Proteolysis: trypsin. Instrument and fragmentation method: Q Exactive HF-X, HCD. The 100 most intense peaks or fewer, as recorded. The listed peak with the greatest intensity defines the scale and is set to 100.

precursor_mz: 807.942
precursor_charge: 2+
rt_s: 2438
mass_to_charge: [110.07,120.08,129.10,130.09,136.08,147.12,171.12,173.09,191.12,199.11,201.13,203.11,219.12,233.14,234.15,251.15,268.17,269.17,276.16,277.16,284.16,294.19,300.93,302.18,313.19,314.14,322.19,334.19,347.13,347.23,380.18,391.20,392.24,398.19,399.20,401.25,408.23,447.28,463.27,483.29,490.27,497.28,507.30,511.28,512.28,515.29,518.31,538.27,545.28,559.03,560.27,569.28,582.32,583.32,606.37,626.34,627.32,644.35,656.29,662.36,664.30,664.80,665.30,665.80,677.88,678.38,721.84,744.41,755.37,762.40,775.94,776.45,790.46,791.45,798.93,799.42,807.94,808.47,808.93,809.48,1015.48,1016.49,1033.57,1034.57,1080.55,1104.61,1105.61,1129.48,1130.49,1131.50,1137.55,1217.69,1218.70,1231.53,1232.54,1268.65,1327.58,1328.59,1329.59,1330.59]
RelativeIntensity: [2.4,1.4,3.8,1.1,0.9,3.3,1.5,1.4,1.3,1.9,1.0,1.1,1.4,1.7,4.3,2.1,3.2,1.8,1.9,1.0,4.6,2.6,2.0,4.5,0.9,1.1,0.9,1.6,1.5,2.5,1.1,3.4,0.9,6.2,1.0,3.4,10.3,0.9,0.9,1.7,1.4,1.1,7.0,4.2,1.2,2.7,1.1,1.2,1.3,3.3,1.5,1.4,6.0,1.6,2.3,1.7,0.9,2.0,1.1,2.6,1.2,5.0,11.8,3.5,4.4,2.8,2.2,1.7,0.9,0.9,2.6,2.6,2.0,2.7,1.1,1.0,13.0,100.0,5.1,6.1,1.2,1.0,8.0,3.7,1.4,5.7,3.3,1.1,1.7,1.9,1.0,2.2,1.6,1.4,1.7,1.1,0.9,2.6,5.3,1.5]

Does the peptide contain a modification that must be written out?
Yes. On the peptide: oxidation on M1.

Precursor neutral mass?
It comes to 1613.869 Da, via (m/z − 1.00728) × 2.

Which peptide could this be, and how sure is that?
* M[+15.9949]IHLAPNTSSSIISK (prob. 0.99)

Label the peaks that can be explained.
imm(H) at 110.07 | y(1)-H2O+ at 129.10 | y(1)-NH3+ at 130.09 | y(1)+ at 147.12 | a(2)+ at 233.14 | y(2)+ at 234.15 | HLA internal at 322.19 | b(3)-CH4SO+ at 334.19 | y(3)+ at 347.23 | b(3)-H2O+ at 380.18 | b(3)+ at 398.19 | b(3)+ iso1 at 399.20 | SSII internal at 401.25 | b(4)-CH4SO+ at 447.28 | b(4)+ at 511.28 | b(4)+ iso1 at 512.28 | b(5)-CH4SO+ at 518.31 | b(11)-H2O++ at 569.28 | b(5)+ at 582.32 | b(5)+ iso1 at 583.32 | y(13)++ at 677.88 | y(13)++ iso1 at 678.38 | p-CH4SO++ at 775.94 | p-CH4SO++ iso1 at 776.45 | p-H2O++ at 798.93 | p++ at 807.94 | y(10)+ at 1033.57 | y(10)+ iso1 at 1034.57 | y(11)+ at 1104.61 | y(11)+ iso1 at 1105.61 | b(11)-H2O+ at 1137.55 | y(12)+ at 1217.69 | y(12)+ iso1 at 1218.70 | b(12)+ at 1268.65

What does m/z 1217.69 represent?
The signal at m/z 1217.69 corresponds to y(12)+, namely the last 12 residues (LAPNTSSSIISK), charge 1+.

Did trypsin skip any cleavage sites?
None present.

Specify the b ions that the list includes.
b3, b4, b5 and b12.

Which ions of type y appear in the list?
y1, y2, y3, y10, y11, y12 and y13.